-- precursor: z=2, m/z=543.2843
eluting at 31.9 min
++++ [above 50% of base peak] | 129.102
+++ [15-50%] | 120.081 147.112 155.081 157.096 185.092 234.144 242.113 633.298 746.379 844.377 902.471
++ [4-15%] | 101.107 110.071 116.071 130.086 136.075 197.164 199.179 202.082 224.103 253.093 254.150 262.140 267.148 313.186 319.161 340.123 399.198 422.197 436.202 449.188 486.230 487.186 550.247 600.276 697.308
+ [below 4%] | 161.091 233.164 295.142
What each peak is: 147.112 -> y1, 234.144 -> y2, 436.202 -> y4, 550.247 -> y5, 697.308 -> y6, 844.377 -> y7, 129.102 -> y1-H2O, 130.086 -> y1-NH3, 101.107 -> a1, 120.081 -> F immonium
Proposed peptides: {"KIFFNSDSK": "near certain, 99%"}
Modified residues: none; Formula: C50H76N12O15; Mass error: -1.2 ppm; Share of listed intensity explained: 41%; From protein: Arginine deiminase (arcA, A0AA87TEY8); Protein positions: 246-254; Measured neutral mass: 1084.554 Da; Order not fixed by the main ion series: K1-I2, S6-D7
Looks chimeric with: SPGVIFSHDK/2 at m/z 543.78, with 185.092 -> b2, 242.113 -> b3, 262.140 -> y2, 399.198 -> y3, 486.230 -> y4, 633.298 -> y5, 746.379 -> y6, 902.471 -> y8

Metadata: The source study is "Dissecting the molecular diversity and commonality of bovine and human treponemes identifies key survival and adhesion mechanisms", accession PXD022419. Recorded for this sample: material: cell pellet. The digestion used trypsin. Analysis was carried out on Q Exactive.